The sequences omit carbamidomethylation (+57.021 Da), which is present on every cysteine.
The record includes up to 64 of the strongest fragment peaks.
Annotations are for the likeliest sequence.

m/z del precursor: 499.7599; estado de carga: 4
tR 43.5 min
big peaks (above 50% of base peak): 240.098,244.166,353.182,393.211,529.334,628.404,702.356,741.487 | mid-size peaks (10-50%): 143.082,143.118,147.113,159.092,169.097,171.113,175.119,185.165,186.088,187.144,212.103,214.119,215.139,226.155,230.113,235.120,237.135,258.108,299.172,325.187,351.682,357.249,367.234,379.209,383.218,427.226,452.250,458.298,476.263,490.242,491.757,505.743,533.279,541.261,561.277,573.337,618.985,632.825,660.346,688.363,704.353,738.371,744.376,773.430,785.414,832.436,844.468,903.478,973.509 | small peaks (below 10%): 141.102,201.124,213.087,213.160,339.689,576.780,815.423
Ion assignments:
143.082 b2
175.119 y1
561.277 y4
844.468 y7
660.346 y5
773.430 y6
973.509 y8
632.825 y11 2+
738.371 y13 2+
490.242 y3
159.092 W immonium
379.209 internal AAVH
214.119 b3
576.780 b12 2+
Peptide: AAAAVHPNPGHEALVAWER
Estimated probability: 99%
Other candidates: none
Mods: none | Molecular formula: C89H134N28O25 | Monoisotopic mass: 1995.0075 Da | Share of listed intensity explained: 22% | Bonds covered: 11 of 18 | From protein: NAD-dependent protein deacylase (cobB, Q1D737) | Species: Myxococcus xanthus

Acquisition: The specimen is from Myxococcus xanthus DK 1622. Sample conditions: strain: DK1622 derivative. The protease here was trypsin. Tandem mass spectra were obtained on Q Exactive.